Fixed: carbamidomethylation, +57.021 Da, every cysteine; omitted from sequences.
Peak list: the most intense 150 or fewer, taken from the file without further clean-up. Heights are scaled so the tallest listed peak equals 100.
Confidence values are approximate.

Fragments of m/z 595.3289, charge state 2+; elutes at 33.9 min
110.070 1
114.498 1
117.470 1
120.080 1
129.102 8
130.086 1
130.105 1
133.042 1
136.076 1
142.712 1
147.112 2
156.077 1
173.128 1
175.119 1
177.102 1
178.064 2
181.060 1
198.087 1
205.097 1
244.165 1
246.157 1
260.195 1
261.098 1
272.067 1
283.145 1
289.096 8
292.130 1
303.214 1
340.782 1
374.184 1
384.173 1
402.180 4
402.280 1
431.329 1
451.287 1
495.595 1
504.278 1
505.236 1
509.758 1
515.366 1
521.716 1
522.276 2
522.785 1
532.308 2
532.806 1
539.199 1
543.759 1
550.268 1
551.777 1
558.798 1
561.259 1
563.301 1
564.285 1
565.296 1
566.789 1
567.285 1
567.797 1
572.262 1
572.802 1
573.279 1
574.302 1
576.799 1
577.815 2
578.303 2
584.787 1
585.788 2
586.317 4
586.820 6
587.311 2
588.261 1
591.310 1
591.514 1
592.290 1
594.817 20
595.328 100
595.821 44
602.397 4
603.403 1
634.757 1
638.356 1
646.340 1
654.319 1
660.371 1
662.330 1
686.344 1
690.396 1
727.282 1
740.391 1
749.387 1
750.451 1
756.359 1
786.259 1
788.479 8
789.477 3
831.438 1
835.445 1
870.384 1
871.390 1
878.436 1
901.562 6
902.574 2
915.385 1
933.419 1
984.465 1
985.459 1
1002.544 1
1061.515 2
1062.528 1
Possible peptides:
1. CQIWSIVRK: 0.99
Modified residues: only the fixed ones; Formula: C53H88N16O13S; Calculated monoisotopic mass: 1188.6437 Da; Precursor mass error: -0.4 ppm; Intensity explained: 56%; Observed mass: 1188.643 Da
Labelled peaks: y1-H2O (129.102); y1-NH3 (130.086); y1-H2O M+1 (130.105); a1 (133.042); y1 (147.112); a2 (261.098); b2-NH3 (272.067); b2 (289.096); y2 (303.214); a3 (374.184); b3-H2O (384.173); b3 (402.180); y3 (402.280); y7++ (451.287); y4 (515.366); b8++ (522.276); parent-H2O++ (586.317); parent-NH3++ (586.820); b4 (588.261); parent++ (595.328); y5 (602.397); y5 M+1 (603.403); y6 (788.479); y6 M+1 (789.477); y7 (901.562)

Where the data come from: Recorded for this sample: run type: standard. These are HCD spectra. Material: synthetic peptides.